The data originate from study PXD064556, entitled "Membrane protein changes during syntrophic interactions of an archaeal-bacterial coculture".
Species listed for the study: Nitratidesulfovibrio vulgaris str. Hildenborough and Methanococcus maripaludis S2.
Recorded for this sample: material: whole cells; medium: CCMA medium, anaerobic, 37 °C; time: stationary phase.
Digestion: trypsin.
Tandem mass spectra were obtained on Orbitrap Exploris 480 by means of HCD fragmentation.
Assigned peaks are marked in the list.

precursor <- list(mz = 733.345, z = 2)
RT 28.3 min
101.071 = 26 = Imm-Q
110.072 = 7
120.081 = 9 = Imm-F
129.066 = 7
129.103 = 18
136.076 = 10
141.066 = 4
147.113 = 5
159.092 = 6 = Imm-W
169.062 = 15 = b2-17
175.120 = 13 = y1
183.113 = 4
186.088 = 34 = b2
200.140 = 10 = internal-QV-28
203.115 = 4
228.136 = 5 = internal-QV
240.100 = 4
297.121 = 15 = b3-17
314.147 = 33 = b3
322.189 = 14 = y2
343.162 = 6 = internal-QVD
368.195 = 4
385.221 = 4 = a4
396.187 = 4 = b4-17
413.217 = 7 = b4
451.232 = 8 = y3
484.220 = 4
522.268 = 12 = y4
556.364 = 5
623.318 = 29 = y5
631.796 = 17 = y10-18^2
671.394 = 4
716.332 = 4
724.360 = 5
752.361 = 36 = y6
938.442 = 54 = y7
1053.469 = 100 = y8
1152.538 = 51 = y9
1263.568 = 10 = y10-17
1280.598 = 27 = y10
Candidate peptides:
#1 GQQVDWETAEFR (0.99)
PTMs: none | Monoisotopic mass: 1464.6634 Da | Explained intensity: 86% | Backbone bonds with an ion: 10 of 11 | Organism: Nitratidesulfovibrio vulgaris | Order taken from the database: G1-Q2